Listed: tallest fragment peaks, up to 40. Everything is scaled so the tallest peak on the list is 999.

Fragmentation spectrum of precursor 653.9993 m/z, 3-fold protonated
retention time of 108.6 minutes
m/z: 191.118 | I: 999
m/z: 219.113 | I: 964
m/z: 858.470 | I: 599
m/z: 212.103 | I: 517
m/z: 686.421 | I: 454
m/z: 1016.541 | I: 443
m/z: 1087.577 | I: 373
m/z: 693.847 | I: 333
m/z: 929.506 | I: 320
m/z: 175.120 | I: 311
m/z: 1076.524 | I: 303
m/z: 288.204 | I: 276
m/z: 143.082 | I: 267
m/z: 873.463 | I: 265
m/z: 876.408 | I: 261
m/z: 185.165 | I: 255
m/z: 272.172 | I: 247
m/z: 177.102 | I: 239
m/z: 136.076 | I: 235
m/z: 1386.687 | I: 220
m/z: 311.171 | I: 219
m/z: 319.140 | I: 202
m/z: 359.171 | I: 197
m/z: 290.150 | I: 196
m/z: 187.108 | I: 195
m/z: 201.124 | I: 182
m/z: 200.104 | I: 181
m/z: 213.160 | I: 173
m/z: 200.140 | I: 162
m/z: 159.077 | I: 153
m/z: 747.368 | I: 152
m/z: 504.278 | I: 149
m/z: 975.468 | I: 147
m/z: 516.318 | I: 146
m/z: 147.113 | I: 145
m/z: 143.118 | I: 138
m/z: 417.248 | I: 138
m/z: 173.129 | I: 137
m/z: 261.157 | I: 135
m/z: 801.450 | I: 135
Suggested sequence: AAGFNLPNVTVEDQGK(cm)NK
Probability correct: 70%
Measured neutral mass: 1958.976 Da
Labelled peaks:
143.082	b2+
147.113	y1+
200.104	b3+
261.157	y2+
311.171	int PNV
319.140	int GFN
504.278	y4+
693.847	y12++
747.368	y6+
876.408	y7+
975.468	y8+
1076.524	y9+
1386.687	y12+

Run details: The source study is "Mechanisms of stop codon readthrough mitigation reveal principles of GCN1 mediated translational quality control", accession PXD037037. The study covers Caenorhabditis elegans and Homo sapiens. The digestion used trypsin. Fragmentation was carried out by HCD, with Q Exactive HF as the instrument.